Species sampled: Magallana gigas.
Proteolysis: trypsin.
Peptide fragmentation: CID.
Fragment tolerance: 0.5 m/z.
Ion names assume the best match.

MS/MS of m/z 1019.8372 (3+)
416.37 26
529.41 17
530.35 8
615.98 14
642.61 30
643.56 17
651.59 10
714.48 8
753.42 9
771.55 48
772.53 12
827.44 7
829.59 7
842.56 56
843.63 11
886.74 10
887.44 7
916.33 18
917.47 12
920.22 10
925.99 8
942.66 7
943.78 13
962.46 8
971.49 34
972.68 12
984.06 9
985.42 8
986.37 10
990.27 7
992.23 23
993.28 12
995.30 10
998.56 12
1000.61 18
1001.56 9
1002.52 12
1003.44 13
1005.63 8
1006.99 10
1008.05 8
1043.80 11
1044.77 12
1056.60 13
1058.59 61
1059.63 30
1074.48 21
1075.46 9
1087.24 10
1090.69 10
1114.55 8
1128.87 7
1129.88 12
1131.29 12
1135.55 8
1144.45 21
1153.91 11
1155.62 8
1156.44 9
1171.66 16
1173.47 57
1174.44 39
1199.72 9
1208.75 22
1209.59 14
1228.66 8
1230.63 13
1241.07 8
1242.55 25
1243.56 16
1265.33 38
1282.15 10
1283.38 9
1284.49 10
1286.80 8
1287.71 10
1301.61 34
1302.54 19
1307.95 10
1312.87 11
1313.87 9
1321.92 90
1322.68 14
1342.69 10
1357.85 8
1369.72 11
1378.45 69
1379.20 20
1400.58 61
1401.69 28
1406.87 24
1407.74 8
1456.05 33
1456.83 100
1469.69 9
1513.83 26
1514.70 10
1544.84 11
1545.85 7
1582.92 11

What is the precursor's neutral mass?
3056.490 Da, which is the difference m/z − 1.00728 multiplied by 3.

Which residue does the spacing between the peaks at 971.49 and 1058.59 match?
The distance between the peaks is 87.10, which fits the residue mass of serine (S), 87.03.

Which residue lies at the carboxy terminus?
K, lysine.

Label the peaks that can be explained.
- 1321.92: b24++
- 1378.45: b25++
- 1058.59: y10
- 1400.58: b13
- 1173.47: b10
- 842.56: y8
- 771.55: y7
- 1174.44: b10 isotope
- 1265.33: b23++
- 971.49: y9
- 1301.61: b12
- 1456.05: b27++
- 642.61: y6
- 1059.63: y10 isotope
- 1401.69: b13 isotope
- 1513.83: b14
- 416.37: y4
- 1406.87: b26++
- 1208.75: b22++ or y23-H2O++
- 1074.48: b9
- 1302.54: b12 isotope
- 916.33: b7
- 1000.61: b18++
- 529.41: y5
- 1171.66: y11
- 1230.63: b11
- 1003.44: b8
- 917.47: b7 isotope
- 972.68: y9 isotope
- 772.53: y7 isotope
- 843.63: y8 isotope
- 1544.84: y14
- 1312.87: b24-H2O++
- 986.37: b8-NH3
- 1282.15: y24++
- 1514.70: b14 isotope
- 886.74: b16++
- 1284.49: b12-NH3
- 1199.72: b22-H2O++
- 1075.46: b9 isotope
- 753.42: b6
- 1156.44: b10-NH3
- 985.42: b8-H2O
- 1286.80: y12
- 530.35: y5 isotope
- 1155.62: b10-H2O
- 1545.85: y14 isotope
- 829.59: y15++

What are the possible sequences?
AYNM(+15.99)QEYSAVGAVIEEDLSEAELIIGVK - almost certain, 99%